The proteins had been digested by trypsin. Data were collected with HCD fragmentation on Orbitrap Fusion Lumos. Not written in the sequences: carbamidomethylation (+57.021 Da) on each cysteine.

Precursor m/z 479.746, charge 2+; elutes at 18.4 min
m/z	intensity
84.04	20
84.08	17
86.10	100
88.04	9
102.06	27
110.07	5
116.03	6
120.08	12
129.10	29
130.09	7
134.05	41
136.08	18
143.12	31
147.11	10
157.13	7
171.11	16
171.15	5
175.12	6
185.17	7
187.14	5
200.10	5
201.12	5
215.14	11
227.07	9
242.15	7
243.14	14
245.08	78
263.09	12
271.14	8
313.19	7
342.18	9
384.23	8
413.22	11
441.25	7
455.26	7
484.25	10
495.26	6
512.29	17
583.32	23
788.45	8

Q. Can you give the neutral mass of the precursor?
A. Evaluating 2 × (m/z − 1.00728) gives 957.477 Da.

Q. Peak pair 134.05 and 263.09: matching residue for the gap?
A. Gap of 129.04 observed, consistent with residue mass 129.04 for glutamate (E).

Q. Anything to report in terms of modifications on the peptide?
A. No, none.

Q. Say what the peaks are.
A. [(84.04, "immonium E-H2O"), (86.10, "immonium L/I"), (88.04, "immonium D"), (102.06, "immonium E"), (116.03, "y1-H2O+"), (134.05, "y1+"), (143.12, "a2+"), (171.11, "b2+"), (200.10, "AQ internal"), (215.14, "IE-CO internal"), (242.15, "b3+"), (243.14, "IE internal"), (245.08, "y2-H2O+"), (263.09, "y2+"), (271.14, "AAQ internal"), (313.19, "b4+"), (342.18, "AAAQ internal"), (384.23, "QAAI internal"), (441.25, "b5+"), (495.26, "b6-NH3+"), (512.29, "b6+"), (583.32, "b7+")]

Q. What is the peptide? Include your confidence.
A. VAAAQAAIED 99%

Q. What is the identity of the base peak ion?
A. It is immonium L/I at m/z 86.10: the immonium ion of leucine or isoleucine.